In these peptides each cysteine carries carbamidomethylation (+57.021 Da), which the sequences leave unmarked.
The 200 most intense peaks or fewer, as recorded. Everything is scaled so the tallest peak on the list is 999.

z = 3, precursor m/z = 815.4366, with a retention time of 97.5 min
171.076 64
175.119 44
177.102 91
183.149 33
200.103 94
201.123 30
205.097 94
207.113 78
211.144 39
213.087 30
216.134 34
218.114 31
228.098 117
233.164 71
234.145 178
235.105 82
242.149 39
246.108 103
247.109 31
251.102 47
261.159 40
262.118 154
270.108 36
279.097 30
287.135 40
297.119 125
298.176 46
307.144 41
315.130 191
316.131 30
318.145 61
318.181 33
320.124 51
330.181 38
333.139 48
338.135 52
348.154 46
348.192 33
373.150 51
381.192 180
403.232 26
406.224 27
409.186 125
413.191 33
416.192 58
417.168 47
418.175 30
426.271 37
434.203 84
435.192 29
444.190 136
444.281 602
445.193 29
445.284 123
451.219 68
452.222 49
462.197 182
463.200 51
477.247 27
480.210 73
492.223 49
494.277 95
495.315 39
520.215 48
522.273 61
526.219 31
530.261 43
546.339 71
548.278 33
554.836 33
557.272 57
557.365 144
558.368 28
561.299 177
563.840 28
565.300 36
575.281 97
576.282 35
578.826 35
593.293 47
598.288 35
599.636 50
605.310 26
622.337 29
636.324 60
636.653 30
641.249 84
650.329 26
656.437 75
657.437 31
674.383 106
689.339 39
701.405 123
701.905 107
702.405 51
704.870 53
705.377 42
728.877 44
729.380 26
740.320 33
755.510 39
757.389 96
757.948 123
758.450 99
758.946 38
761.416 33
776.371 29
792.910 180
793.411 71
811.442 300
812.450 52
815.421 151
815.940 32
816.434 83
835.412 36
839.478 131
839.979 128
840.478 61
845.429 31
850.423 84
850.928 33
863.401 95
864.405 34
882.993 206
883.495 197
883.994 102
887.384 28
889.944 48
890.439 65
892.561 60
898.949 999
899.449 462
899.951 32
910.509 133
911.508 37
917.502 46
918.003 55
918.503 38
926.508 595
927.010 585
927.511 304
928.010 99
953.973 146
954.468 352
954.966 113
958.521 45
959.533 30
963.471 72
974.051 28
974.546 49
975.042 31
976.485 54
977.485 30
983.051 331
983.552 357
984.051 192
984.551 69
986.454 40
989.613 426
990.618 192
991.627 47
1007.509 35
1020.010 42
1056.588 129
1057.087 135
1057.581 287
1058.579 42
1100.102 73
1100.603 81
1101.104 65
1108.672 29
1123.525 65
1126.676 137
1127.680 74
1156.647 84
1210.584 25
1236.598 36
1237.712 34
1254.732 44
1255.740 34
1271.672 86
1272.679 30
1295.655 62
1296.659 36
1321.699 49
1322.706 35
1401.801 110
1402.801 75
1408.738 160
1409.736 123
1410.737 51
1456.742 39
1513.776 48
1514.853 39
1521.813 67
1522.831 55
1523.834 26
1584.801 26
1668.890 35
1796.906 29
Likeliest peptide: SGTSFLSSYIFQHPHVVLPLSK
How sure: 99%
Other possibilities: -
Modifications: none
Chemical formula: C115H174N28O31
Precursor mass error: -0.8 ppm
Matched intensity: 48%
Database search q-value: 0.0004
Observed mass: 2443.288 Da
Ion assignments:
444.281  y4
926.508  y16^2
927.010  y16^2 isotope
989.613  y9
983.552  y17^2 isotope
983.051  y17^2
927.511  y16^2 2nd isotope
882.993  y15^2
883.495  y15^2 isotope
984.051  y17^2 2nd isotope
990.618  y9 isotope
315.130  b4-18
462.197  b5-18
234.145  y2
557.365  y5
1126.676  y10
1057.087  y18^2 isotope
839.478  y14^2
1056.588  y18^2
839.979  y14^2 isotope
701.405  y12^2
445.284  y4 isotope
757.948  y13^2
228.098  b3-18
1401.801  y12
701.905  y12^2 isotope
246.108  b3
883.994  y15^2 2nd isotope
928.010  y16^2 3rd isotope
758.450  y13^2 isotope
575.281  b6-18
1100.603  y19^2 isotope
656.437  y6
1402.801  y12 isotope
1127.680  y10 isotope
480.210  b5
1100.102  y19^2
546.339  int PHVVL
984.551  y17^2 3rd isotope
451.219  int LSSY
1101.104  y19^2 2nd isotope
840.478  y14^2 2nd isotope
892.561  y8
918.003  y16-18^2 isotope
338.135  int SSY
702.405  y12^2 2nd isotope
320.124  int SSY-18
463.200  b5-18 isotope
974.546  y17-17^2
333.139  b4
593.293  b6
991.627  y9 2nd isotope
298.176  int PLS
917.502  y16-18^2
1254.732  y11
495.315  y9^2
918.503  y16-18^2 2nd isotope
758.946  y13^2 2nd isotope
330.181  int SFL-18
426.271  y4-18
565.300  a6
576.282  b6-18 isotope
216.134  y2-18
1237.712  y11-17
1255.740  y11 isotope
348.192  int SFL
554.836  y10-18^2
413.191  int FQH
975.042  y17-17^2 isotope
218.114  a3
657.437  y6 isotope
247.109  b3 isotope
316.131  b4-18 isotope
1108.672  y10-18
563.840  y10^2
558.368  y5 isotope
974.051  y17-18^2
Likely also present: GFGFIQPDAGGQDVFVHISAVER (3+), giving y1 175.119, b2 205.097, b3 262.118, y3 403.232, b4 409.186, b5 522.273, y5 561.299, b6 650.329, y6 674.383, y7 811.442, y8 910.509, y9 1057.581, y10 1156.647, y11 1271.672, y14 1513.776

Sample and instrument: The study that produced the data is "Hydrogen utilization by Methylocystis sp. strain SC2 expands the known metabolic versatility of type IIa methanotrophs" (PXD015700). The sample was prepared from Methylocystis hydrogenophila. Sample details: strain: SC2; material: cells. Protein digestion was performed with trypsin. Measured on Q Exactive.